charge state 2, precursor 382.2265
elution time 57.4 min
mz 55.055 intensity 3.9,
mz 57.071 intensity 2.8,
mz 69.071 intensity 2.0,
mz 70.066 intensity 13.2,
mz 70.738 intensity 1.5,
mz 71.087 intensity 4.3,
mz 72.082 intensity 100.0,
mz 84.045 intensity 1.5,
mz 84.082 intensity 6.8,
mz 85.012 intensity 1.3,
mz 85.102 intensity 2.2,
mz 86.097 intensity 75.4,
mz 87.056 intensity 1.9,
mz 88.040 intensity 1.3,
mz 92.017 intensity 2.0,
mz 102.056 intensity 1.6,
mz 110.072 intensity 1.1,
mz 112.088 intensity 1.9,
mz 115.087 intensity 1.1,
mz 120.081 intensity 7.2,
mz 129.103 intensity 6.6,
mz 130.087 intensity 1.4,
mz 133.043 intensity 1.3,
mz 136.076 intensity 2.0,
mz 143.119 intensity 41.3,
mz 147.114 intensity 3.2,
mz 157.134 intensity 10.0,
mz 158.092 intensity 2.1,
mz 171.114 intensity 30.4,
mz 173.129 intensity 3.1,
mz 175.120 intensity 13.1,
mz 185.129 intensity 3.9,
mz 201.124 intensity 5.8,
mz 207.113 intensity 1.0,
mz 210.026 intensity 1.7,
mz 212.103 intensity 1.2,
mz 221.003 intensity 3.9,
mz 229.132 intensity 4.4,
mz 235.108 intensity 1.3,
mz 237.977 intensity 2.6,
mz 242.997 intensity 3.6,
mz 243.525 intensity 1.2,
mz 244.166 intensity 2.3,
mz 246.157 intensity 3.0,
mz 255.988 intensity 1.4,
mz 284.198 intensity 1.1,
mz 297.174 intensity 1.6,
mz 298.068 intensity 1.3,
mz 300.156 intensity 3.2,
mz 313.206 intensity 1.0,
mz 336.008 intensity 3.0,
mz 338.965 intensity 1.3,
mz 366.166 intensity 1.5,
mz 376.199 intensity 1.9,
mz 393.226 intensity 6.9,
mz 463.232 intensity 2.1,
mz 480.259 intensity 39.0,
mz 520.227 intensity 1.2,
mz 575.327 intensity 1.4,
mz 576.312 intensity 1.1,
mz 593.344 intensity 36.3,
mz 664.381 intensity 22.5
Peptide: VAISFAR - 0.99
Mods: none
Calculated monoisotopic mass: 762.4388 Da
Bond coverage: 6 of 6
Observed mass: 762.438 Da
Order taken from the database: none
Peak annotations:
mz 55.055 intensity 3.9 none,
mz 57.071 intensity 2.8 none,
mz 69.071 intensity 2.0 none,
mz 70.066 intensity 13.2 none,
mz 70.738 intensity 1.5 none,
mz 71.087 intensity 4.3 none,
mz 72.082 intensity 100.0 imm(V),
mz 84.045 intensity 1.5 none,
mz 84.082 intensity 6.8 none,
mz 85.012 intensity 1.3 none,
mz 85.102 intensity 2.2 none,
mz 86.097 intensity 75.4 imm(L/I),
mz 87.056 intensity 1.9 none,
mz 88.040 intensity 1.3 none,
mz 92.017 intensity 2.0 none,
mz 102.056 intensity 1.6 none,
mz 110.072 intensity 1.1 none,
mz 112.088 intensity 1.9 imm(R-NH3),
mz 115.087 intensity 1.1 none,
mz 120.081 intensity 7.2 imm(F),
mz 129.103 intensity 6.6 none,
mz 130.087 intensity 1.4 none,
mz 133.043 intensity 1.3 none,
mz 136.076 intensity 2.0 none,
mz 143.119 intensity 41.3 a2,
mz 147.114 intensity 3.2 none,
mz 157.134 intensity 10.0 internal-AI-CO,
mz 158.092 intensity 2.1 y1-NH3,
mz 171.114 intensity 30.4 b2,
mz 173.129 intensity 3.1 internal-IS-CO,
mz 175.120 intensity 13.1 y1,
mz 185.129 intensity 3.9 internal-AI,
mz 201.124 intensity 5.8 internal-IS,
mz 207.113 intensity 1.0 internal-SF-CO,
mz 210.026 intensity 1.7 none,
mz 212.103 intensity 1.2 none,
mz 221.003 intensity 3.9 none,
mz 229.132 intensity 4.4 y2-NH3,
mz 235.108 intensity 1.3 internal-SF,
mz 237.977 intensity 2.6 none,
mz 242.997 intensity 3.6 none,
mz 243.525 intensity 1.2 none,
mz 244.166 intensity 2.3 none,
mz 246.157 intensity 3.0 y2,
mz 255.988 intensity 1.4 none,
mz 284.198 intensity 1.1 b3,
mz 297.174 intensity 1.6 y5++,
mz 298.068 intensity 1.3 none,
mz 300.156 intensity 3.2 none,
mz 313.206 intensity 1.0 none,
mz 336.008 intensity 3.0 none,
mz 338.965 intensity 1.3 none,
mz 366.166 intensity 1.5 none,
mz 376.199 intensity 1.9 y3-NH3,
mz 393.226 intensity 6.9 y3,
mz 463.232 intensity 2.1 y4-NH3,
mz 480.259 intensity 39.0 y4,
mz 520.227 intensity 1.2 none,
mz 575.327 intensity 1.4 y5-H2O,
mz 576.312 intensity 1.1 y5-NH3,
mz 593.344 intensity 36.3 y5,
mz 664.381 intensity 22.5 y6

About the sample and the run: The protease here was trypsin. Measured on Q Exactive.